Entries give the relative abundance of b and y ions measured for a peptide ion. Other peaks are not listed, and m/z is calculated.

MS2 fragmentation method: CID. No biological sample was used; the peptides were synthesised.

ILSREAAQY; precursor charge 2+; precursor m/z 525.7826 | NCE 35
182.0812 (18) y1
227.1754 (14) b2
300.1792 (1) b5++
310.1397 (13) y2
314.2074 (2) b3
369.1825 (1) y6++
371.2163 (5) b7++
381.1768 (13) y3
412.6985 (3) y7++
435.2456 (100) b8++
452.2140 (4) y4
469.2405 (2) y8++
470.3085 (4) b4
581.2566 (1) y5
599.3511 (5) b5
670.3882 (30) b6
737.3577 (3) y6
741.4254 (38) b7
824.3897 (43) y7
869.4839 (52) b8
937.4738 (2) y8

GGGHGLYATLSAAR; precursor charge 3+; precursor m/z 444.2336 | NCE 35
155.0689 (1) b4++
159.1002 (1) y3++
172.0717 (1) b3
175.1190 (3) y1
202.6162 (2) y4++
240.1217 (1) b6++
246.1561 (9) y2
259.1583 (8) y5++
309.1306 (1) b4
309.6821 (10) y6++
317.1932 (24) y3
321.6534 (2) b7++
345.2007 (2) y7++
357.1719 (8) b8++
366.1520 (1) b5
404.2252 (100) y4
407.6957 (20) b9++
426.7323 (6) y8++
464.2378 (40) b10++
479.2361 (3) b6
483.2744 (4) y9++
507.7538 (23) b11++
511.7851 (1) y10++
517.3093 (20) y5
543.2723 (7) b12++
578.7909 (2) b13++
580.3146 (1) y11++
608.8253 (54) y12++
618.3569 (6) y6
637.3360 (1) y13++
642.2994 (5) b7
689.3940 (1) y7
713.3365 (9) b8
814.3842 (8) b9
927.4683 (1) b10

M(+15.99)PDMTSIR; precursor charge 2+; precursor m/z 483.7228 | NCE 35
175.1190 (36) y1
245.0954 (39) b2
288.2030 (18) y2
304.1653 (7) y5++
360.1224 (28) b3
361.6787 (9) y6++
375.2350 (68) y3
410.2051 (100) y7++
476.2827 (76) y4
491.1629 (8) b4
592.2106 (18) b5
607.3232 (50) y5
679.2426 (9) b6
722.3502 (72) y6
792.3267 (11) b7
819.4029 (35) y7

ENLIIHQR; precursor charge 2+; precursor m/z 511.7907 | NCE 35
175.1190 (5) y1
244.0928 (14) b2
277.1639 (2) y4++
303.1775 (30) y2
333.7059 (5) y5++
357.1768 (33) b3
390.2480 (21) y6++
440.2365 (70) y3
447.2694 (18) y7++
470.2609 (22) b4
553.3205 (100) y4
583.3450 (7) b5
666.4045 (53) y5
720.4039 (17) b6
779.4886 (15) y6
848.4625 (5) b7
893.5316 (1) y7

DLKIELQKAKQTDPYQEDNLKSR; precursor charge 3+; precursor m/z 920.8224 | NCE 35
262.1510 (1) y2
300.1736 (1) b5++
309.1901 (1) y5++
357.2133 (2) b3
390.2459 (3) y3
431.2249 (1) y7++
470.2973 (9) b4
503.3300 (2) y4
520.3110 (1) b9++
576.7858 (3) y9++
584.3585 (2) b10++
599.3399 (6) b5
617.3729 (24) y5
625.3122 (90) y10++
648.3877 (4) b11++
682.8257 (5) y11++
698.9116 (11) b12++
712.4240 (6) b6
732.3999 (11) y6
733.3495 (7) y12++
756.4250 (40) b13++
797.3788 (5) y13++
840.4825 (4) b7
861.4263 (26) y14++
861.4424 (26) y7
886.4831 (8) b15++
896.9448 (10) y15++
950.5124 (5) b16++
960.9923 (12) y16++
968.5775 (5) b8
989.5010 (15) y8
1015.0337 (7) b17++
1025.0216 (8) y17++
1039.6146 (6) b9
1072.5471 (16) b18++
1081.5636 (17) y18++
1129.5686 (2) b19++
1146.0850 (34) y19++
1152.5643 (6) y9
1167.7096 (5) b10
1202.6270 (38) y20++
1249.6172 (100) y10
1266.6744 (4) y21++
1293.6741 (2) b22++
1295.7682 (2) b11
1364.6440 (7) y11
1396.8158 (5) b12
1465.6918 (5) y12
1511.8428 (28) b13
1593.7504 (2) y13
1721.8453 (1) y14
1771.9589 (1) b15
1792.8824 (1) y15
1900.0175 (1) b16
1920.9774 (1) y16